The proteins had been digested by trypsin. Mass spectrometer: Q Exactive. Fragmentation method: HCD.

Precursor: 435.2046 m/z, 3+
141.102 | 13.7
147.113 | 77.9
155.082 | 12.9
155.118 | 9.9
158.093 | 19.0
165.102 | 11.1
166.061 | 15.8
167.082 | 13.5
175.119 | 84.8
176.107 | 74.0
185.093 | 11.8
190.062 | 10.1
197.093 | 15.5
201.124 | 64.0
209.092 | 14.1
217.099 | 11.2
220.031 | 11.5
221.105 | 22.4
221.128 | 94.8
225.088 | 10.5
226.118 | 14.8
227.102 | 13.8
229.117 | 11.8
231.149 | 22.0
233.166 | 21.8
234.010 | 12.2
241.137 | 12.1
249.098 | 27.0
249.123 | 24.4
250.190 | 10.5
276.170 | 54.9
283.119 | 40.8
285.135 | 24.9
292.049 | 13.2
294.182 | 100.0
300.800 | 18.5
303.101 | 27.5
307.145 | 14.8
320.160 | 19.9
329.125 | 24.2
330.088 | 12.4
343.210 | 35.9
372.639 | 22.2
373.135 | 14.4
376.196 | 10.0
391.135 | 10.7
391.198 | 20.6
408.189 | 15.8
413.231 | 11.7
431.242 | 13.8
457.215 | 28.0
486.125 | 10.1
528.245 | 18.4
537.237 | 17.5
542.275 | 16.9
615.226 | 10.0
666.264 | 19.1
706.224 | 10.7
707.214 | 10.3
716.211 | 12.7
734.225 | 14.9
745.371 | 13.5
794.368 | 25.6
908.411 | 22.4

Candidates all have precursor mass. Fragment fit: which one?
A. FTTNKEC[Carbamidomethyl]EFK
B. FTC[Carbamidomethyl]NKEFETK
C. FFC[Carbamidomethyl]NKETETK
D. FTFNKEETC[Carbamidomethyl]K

FTFNKEETC[Carbamidomethyl]K, labeled D.

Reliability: firm
Fragment assignments: a2 at 221.128; y1 at 147.113; y6 at 794.368; b2 at 249.123; y7 at 908.411; y5 at 666.264; y8^2 at 528.245; y4 at 537.237; y3 at 408.189; y2 at 307.145